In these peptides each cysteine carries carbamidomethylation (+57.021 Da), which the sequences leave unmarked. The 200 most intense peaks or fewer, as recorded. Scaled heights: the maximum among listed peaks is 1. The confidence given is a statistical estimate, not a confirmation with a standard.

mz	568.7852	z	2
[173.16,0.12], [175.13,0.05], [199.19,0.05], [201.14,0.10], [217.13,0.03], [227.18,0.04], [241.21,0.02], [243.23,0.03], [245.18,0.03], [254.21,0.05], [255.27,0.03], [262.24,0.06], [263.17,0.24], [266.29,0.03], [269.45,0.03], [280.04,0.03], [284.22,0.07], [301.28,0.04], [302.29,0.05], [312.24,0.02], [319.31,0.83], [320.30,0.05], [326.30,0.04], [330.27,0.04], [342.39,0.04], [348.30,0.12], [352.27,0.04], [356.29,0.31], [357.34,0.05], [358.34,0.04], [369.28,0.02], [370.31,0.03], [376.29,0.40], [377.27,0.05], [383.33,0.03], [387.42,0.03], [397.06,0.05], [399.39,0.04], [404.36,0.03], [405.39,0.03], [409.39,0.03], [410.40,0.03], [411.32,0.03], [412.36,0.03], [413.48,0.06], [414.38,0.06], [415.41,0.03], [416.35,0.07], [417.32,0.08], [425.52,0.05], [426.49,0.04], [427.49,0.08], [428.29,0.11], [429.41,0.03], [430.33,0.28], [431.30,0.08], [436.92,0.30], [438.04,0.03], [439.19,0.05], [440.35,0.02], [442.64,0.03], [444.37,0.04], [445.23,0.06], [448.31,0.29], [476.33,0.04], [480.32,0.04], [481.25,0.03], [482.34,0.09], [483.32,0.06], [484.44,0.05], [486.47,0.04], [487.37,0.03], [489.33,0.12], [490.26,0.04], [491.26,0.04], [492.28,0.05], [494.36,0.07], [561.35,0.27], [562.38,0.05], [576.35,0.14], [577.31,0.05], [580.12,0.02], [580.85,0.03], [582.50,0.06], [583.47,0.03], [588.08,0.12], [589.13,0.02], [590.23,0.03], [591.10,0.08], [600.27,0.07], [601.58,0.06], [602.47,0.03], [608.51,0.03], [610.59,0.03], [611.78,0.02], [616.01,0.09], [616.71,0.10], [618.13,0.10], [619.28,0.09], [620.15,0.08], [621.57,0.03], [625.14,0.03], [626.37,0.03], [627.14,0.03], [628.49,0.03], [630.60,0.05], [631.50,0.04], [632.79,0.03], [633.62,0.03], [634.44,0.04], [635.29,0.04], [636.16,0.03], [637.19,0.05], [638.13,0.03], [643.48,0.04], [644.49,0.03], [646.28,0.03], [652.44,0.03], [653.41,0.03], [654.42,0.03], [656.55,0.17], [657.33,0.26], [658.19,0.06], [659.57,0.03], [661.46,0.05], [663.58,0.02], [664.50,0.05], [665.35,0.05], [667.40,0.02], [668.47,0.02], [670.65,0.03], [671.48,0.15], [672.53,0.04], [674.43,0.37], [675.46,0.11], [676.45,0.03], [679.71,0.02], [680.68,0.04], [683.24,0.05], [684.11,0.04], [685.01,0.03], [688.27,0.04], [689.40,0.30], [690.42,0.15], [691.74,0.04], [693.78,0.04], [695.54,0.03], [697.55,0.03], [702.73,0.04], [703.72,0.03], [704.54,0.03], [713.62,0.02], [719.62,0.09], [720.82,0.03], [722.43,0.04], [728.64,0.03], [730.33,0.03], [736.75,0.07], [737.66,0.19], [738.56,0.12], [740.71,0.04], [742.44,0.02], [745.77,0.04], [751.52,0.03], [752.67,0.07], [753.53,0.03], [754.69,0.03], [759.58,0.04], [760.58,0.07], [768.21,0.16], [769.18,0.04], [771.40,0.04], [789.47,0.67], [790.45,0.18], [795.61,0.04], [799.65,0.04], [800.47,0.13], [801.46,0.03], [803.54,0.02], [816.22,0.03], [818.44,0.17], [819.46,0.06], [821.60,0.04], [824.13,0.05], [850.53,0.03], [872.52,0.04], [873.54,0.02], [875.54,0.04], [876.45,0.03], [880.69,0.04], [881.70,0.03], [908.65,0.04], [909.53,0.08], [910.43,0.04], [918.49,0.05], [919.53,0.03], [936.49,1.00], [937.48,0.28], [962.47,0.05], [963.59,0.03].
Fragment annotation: 175.13 (y(1) +R) | 262.24 (y(2) +S) | 319.31 (y(3) +G) | 448.31 (y(4) +E) | 561.35 (y(5) +L) | 674.43 (y(6) +I) | 789.47 (y(7) +D) | 936.49 (y(8) +M[Oxidation]) | 201.14 (b(2) +SI) | 348.30 (b(3) +M[Oxidation]) | 576.35 (b(5) +DI) | 689.40 (b(6) +L) | 818.44 (b(7) +E) | 962.47 (b(9) +GS) | 430.33 (y(4)-18) | 445.23 (b(4)-18) | 671.48 (b(6)-18) | 800.47 (b(7)-18) | 173.16 (a(2)) | 562.38 (y(5)+i) | 577.31 (b(5)+i) | 672.53 (b(6)-18+i) | 675.46 (y(6)+i) | 690.42 (b(6)+i) | 790.45 (y(7)+i) | 801.46 (b(7)-18+i) | 819.46 (b(7)+i) | 937.48 (y(8)+i) | 963.59 (b(9)+i)
Best hit: SIM[Oxidation]DILEGSR, 99%
Monoisotopic mass: 1135.5543 Da | Share of listed intensity explained: 41% | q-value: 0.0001 | Order taken from the database: S1-I2

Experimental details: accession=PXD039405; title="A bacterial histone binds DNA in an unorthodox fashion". The peptides result from digestion with trypsin. Tandem mass spectra were obtained by CID. MS2 resolution: low (0.5 m/z tolerance).